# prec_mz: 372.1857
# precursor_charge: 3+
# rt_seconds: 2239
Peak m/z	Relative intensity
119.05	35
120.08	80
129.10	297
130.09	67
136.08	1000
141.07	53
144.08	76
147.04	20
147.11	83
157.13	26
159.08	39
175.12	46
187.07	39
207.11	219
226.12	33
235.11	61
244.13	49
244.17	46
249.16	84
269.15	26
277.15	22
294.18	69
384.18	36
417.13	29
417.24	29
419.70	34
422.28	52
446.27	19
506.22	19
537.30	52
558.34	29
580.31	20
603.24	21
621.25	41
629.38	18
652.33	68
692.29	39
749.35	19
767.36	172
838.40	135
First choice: IYADDDKFK
Certainty: 0.99
Lower-ranked matches: none in contention
PTMs: none | Calculated monoisotopic mass: 1113.5342 Da | Bonds covered: 7 of 8 | Source protein: SHSP domain-containing protein (A0A8R2LV58) | Neutral mass: 1113.535 Da | Stretches of unproven order: I1-Y2
Peak assignments:
120.08  immonium F
129.10  y1-H2O
130.09  y1-NH3
136.08  immonium Y
147.11  y1
159.08  internal AD-CO
187.07  internal AD
207.11  internal YA-CO
235.11  internal YA
244.13  internal DK
249.16  a2
269.15  y4(2+)
277.15  b2
294.18  y2
384.18  y6(2+)
417.13  internal ADDD
419.70  y7(2+)
422.28  y3
506.22  internal DDKF
537.30  y4
652.33  y5
749.35  y6-H2O
767.36  y6
838.40  y7

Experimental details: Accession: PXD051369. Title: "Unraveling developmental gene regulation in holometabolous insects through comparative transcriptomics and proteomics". The sample under study is from Bombyx mori. The sample: material: whole animal; time: pupa, day 3 post-pupation; stage: pupa. The digest was prepared with trypsin. Measured on Orbitrap Exploris 480 (HCD).